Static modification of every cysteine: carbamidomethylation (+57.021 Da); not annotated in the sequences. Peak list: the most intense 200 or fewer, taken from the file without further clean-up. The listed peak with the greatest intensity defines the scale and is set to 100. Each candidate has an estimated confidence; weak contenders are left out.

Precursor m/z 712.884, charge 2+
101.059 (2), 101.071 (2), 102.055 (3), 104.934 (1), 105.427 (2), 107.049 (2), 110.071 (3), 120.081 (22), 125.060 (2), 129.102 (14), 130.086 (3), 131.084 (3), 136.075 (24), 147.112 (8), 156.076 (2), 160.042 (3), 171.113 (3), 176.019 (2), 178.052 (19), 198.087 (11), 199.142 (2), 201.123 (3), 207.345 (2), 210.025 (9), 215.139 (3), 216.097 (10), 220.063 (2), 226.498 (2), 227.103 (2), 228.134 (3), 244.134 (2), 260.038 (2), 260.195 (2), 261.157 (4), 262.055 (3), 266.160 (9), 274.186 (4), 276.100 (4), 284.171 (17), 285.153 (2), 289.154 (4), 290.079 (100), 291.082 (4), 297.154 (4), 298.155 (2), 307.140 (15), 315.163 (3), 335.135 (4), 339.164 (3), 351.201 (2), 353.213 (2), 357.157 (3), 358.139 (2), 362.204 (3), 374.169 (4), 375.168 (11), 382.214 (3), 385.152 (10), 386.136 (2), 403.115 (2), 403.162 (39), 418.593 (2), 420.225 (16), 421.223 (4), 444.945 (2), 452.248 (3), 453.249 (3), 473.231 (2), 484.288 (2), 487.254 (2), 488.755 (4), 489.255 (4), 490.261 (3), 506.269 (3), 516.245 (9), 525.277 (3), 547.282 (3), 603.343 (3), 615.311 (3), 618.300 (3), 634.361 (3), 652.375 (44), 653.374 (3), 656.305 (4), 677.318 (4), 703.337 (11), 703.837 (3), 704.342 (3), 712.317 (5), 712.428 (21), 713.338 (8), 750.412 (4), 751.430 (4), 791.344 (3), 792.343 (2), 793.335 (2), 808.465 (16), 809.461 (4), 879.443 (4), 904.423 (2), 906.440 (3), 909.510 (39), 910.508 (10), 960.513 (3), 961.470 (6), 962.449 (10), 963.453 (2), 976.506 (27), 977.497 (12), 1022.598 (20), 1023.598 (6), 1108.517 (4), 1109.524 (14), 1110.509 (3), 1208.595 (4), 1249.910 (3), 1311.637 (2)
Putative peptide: (fo)-NM(ox)IITGVPASIHK [very likely, 90%]
Molecular formula: C62H105N17O19S; Calculated mass: 1423.7493 Da; Bond coverage: 8 of 12; Residues the ladder does not order: N1-M2, G6-V7, P8-A9, S10-I11
Explained peaks: 110.071 -> imm(H); 129.102 -> y1-H2O; 130.086 -> y1-NH3; 147.112 -> y1; 201.123 -> internal SI; 215.139 -> internal IT; 266.160 -> y2-H2O; 284.171 -> y2; 290.079 -> b2; 291.082 -> b2 13C; 339.164 -> b3-CH4SO; 375.168 -> a3; 385.152 -> b3-H2O; 386.136 -> b3-NH3; 403.162 -> b3; 452.248 -> b4-CH4SO; 484.288 -> y4; 506.269 -> internal PASIH; 516.245 -> b4; 634.361 -> y6-H2O; 652.375 -> y6; 653.374 -> y6 13C; 656.305 -> b6-H2O; 808.465 -> y8; 809.461 -> y8 13C; 909.510 -> y9; 910.508 -> y9 13C; 1022.598 -> y10; 1023.598 -> y10 13C

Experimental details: Species in the dataset: Dictyostelium discoideum and Salmonella enterica subsp. enterica serovar Typhimurium str. 14028S. Experimental condition: fraction: gel slice 1. Digestion was done with trypsin. Setup: Q Exactive, HCD.